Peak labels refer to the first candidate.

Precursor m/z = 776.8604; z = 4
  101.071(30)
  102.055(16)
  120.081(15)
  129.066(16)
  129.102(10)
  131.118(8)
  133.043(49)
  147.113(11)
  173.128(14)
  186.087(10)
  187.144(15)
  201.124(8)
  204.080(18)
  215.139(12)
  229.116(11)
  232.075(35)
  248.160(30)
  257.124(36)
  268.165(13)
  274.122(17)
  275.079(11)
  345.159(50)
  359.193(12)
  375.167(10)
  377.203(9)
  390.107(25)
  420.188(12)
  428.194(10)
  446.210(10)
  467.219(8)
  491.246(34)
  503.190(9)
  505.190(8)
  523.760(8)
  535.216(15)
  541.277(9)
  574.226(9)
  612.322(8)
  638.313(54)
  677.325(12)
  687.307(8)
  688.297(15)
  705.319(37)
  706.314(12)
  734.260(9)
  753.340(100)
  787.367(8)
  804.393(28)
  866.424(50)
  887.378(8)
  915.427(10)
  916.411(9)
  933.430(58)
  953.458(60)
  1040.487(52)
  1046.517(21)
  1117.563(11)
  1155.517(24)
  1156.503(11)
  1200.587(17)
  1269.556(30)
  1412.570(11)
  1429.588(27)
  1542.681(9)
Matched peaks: [(101.071, "a2"), (102.055, "E immonium"), (120.081, "F immonium"), (129.066, "b2"), (129.102, "y1-H2O"), (133.043, "C(cam) immonium"), (147.113, "y1"), (173.128, "internal SL-CO"), (186.087, "internal GQ"), (187.144, "internal TI-CO"), (201.124, "internal SL"), (204.080, "internal C[+57.0215]A-CO"), (215.139, "internal TI"), (232.075, "internal C[+57.0215]A"), (248.160, "y2"), (257.124, "b3"), (274.122, "internal IC[+57.0215]"), (275.079, "internal C[+57.0215]N"), (345.159, "internal IC[+57.0215]A"), (359.193, "y3-H2O"), (375.167, "internal TIC[+57.0215]"), (377.203, "y3"), (390.107, "internal C[+57.0215]ND"), (420.188, "b4"), (446.210, "internal ATIC[+57.0215]"), (491.246, "y4"), (503.190, "internal LC[+57.0215]ND"), (505.190, "internal C[+57.0215]ALC[+57.0215]"), (535.216, "b5"), (574.226, "b6-H2O"), (638.313, "y5"), (677.325, "a7"), (687.307, "b7-H2O"), (688.297, "b7-NH3"), (705.319, "b7"), (753.340, "y6"), (787.367, "b8-NH3"), (804.393, "b8"), (866.424, "y7"), (887.378, "y15 2+"), (915.427, "b9-H2O"), (916.411, "b9-NH3"), (933.430, "b9"), (953.458, "y8"), (1040.487, "y9"), (1046.517, "b10"), (1155.517, "y10"), (1200.587, "b12-H2O"), (1269.556, "y11"), (1412.570, "y12-NH3"), (1429.588, "y12"), (1542.681, "y13")]
Best candidate: AGQYDGLVELATIC[+57.0215]ALC[+57.0215]NDSSLDFNETK
Confidence: near certain, 99%
Alternative assignments: nothing close
Modifications: carbamidomethylation on C14 and carbamidomethylation on C17
Mass error: +0.3 ppm
Explained intensity: 91%
Bonds covered: 22 of 27
Species: Mus musculus
Neutral mass: 3103.412 Da
Residues whose order the peaks leave open: A1-G2, G6-L7, A11-I13, C14-A15

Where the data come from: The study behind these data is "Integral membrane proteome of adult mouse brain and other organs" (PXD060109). Material from Mus musculus was analysed. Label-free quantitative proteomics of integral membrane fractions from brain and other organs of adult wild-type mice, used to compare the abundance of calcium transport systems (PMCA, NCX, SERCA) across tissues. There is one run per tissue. Protease used: trypsin.